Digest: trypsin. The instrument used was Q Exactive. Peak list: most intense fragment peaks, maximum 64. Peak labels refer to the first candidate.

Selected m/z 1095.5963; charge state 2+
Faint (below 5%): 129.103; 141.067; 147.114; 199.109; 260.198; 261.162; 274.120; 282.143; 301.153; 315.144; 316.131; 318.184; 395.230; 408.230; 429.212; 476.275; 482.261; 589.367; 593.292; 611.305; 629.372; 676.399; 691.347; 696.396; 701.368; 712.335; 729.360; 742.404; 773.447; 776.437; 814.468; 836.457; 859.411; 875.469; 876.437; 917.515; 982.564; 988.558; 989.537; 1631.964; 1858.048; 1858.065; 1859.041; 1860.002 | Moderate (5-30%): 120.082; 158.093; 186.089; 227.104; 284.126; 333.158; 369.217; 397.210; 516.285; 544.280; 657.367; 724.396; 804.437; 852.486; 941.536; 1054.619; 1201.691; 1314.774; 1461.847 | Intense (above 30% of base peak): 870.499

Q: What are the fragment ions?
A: 120.08 = F immonium | 129.10 = y1-H2O+ | 147.11 = y1+ | 158.09 = a2+ | 186.09 = b2+ | 199.11 = int. PE-CO | 227.10 = int. PE | 260.20 = y2+ | 261.16 = int. LF | 284.13 = int. PEG | 315.14 = b3-H2O+ | 316.13 = b3-NH3+ | 318.18 = int. GLF | 333.16 = b3+ | 395.23 = int. PPSL | 397.21 = int. PEGL | 408.23 = int. FIF | 476.28 = y4+ | 482.26 = int. PPSLS | 544.28 = int. PEGLF | 611.31 = int. PPSLSE | 657.37 = int. PEGLFI | 676.40 = y6+ | 701.37 = a7+ | 712.34 = b7-NH3+ | 729.36 = b7+ | 773.45 = y7+ | 852.49 = y8-H2O+ | 859.41 = b8-NH3+ | 870.50 = y8+ | 876.44 = b8+ | 941.54 = y9+ | 1054.62 = y10+ | 1201.69 = y11+ | 1314.77 = y12+ | 1461.85 = y13+ | 1631.96 = y15+ | 1858.05 = y17+ | 1859.04 = y17+ isotope

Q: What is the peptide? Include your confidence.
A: NAFPEGLFIFLAPPSLSELK
ID confidence: very strong